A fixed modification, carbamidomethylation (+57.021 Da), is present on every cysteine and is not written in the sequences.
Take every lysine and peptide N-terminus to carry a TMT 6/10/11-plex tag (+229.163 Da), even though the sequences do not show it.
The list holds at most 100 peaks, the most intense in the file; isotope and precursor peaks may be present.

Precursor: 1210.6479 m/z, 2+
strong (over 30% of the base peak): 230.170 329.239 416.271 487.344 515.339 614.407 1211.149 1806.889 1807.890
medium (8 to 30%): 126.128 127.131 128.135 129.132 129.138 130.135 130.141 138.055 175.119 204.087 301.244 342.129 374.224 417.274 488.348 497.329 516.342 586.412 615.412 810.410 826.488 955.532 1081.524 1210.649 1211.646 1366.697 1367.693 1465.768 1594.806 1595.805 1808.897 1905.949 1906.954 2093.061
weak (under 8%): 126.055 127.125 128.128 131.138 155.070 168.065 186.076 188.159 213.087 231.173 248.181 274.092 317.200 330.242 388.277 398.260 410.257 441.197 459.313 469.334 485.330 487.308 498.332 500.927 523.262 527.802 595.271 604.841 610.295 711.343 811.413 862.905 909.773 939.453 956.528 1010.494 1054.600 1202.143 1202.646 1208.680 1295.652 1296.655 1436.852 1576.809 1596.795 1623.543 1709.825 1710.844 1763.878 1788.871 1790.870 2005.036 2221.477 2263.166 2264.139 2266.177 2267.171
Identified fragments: [(175.119, "y1 +R"), (523.262, "y4 +FSN"), (610.295, "y5 +S"), (711.343, "y6 +T"), (810.410, "y7 +V"), (939.453, "y8 +E"), (1010.494, "y9 +A"), (1081.524, "y10 +A"), (1295.652, "y12 +TI"), (1366.697, "y13 +A"), (1465.768, "y14 +V"), (1594.806, "y15 +E"), (1709.825, "y16 +D"), (1806.889, "y17 +P"), (1905.949, "y18 +V"), (2005.036, "y19 +V"), (329.239, "b1 +V"), (416.271, "b2 +S"), (515.339, "b3 +V"), (614.407, "b4 +V"), (826.488, "b6 +PD"), (955.532, "b7 +E"), (1054.600, "b8 +V"), (1576.809, "y15-H2O"), (1788.871, "y17-H2O"), (398.260, "b2-H2O"), (497.329, "b3-H2O"), (1208.680, "b10-H2O"), (301.244, "a1"), (388.277, "a2"), (487.344, "a3"), (586.412, "a4"), (1202.143, "p-NH3²⁺"), (1210.649, "p²⁺"), (213.087, "internal-PD"), (342.129, "internal-PDE"), (441.197, "internal-VPDE"), (230.170, "tag ion"), (126.128, "tag reporter"), (127.125, "tag reporter"), (127.131, "tag reporter"), (128.128, "tag reporter"), (128.135, "tag reporter"), (129.132, "tag reporter"), (129.138, "tag reporter"), (130.135, "tag reporter"), (130.141, "tag reporter"), (131.138, "tag reporter"), (231.173, "tag ion isotope"), (330.242, "b1 isotope"), (417.274, "b2 isotope"), (488.348, "a3 isotope"), (498.332, "b3-H2O isotope"), (516.342, "b3 isotope"), (615.412, "b4 isotope"), (811.413, "y7 isotope"), (956.528, "b7 isotope"), (1202.646, "p-NH3²⁺ isotope"), (1211.149, "p²⁺ isotope"), (1211.646, "p²⁺ 2nd isotope"), (1296.655, "y12 isotope"), (1367.693, "y13 isotope"), (1595.805, "y15 isotope"), (1596.795, "y15 2nd isotope"), (1807.890, "y17 isotope"), (1808.897, "y17 2nd isotope"), (1906.954, "y18 isotope")]
Putative peptide: VSVVPDEVATIAAEVTSFSNR (very high)
PTMs: only the fixed ones
Theoretical neutral mass: 2419.2798 Da
Precursor mass error: +0.6 ppm
Share of listed intensity explained: 88%
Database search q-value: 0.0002

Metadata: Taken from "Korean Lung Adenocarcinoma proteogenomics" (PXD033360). This one is from Homo sapiens. Sample conditions: material: lung tissue; clinical group: never-smoker lung adenocarcinoma without EGFR or ALK alteration; extract: tryptic peptides, high-pH reversed-phase fraction, global proteome; fraction: 24. For digestion, trypsin was used. The instrument in this experiment was Q Exactive; ions were fragmented by HCD.